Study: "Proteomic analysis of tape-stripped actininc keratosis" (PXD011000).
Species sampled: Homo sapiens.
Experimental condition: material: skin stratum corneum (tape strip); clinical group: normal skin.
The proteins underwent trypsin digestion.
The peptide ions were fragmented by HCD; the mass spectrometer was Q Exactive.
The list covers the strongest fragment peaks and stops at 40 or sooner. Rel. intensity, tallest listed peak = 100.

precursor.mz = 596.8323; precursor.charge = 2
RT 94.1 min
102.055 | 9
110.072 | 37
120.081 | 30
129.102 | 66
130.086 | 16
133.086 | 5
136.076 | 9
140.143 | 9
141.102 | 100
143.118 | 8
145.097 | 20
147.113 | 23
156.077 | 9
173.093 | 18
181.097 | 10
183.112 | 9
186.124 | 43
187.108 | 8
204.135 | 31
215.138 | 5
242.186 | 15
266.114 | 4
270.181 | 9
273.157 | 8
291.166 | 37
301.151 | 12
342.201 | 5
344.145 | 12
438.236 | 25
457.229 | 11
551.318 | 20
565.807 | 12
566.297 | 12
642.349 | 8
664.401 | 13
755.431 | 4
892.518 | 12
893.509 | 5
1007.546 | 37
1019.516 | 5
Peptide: (cam)-KDDIILFSGK
Reliability: 0.80
Other contenders: K(cam)DDIILFSGK, probability 0.05
Positional isomers that this scan does not fully resolve.
Protein match: Serpin B7 (SERPINB7, O75635); Location: 367-376; Organism: Homo sapiens; Observed mass: 1191.650 Da
Ion assignments (best match):
120.081	imm. F
129.102	y1-18
130.086	y1-17
147.113	y1
186.124	b1
187.108	y2-17
204.135	y2
273.157	a2
291.166	y3
301.151	b2
342.201	DII internal
344.145	DDI internal
438.236	y4
457.229	DDII internal
551.318	y5
642.349	b5
664.401	y6
755.431	b6
892.518	y8
1007.546	y9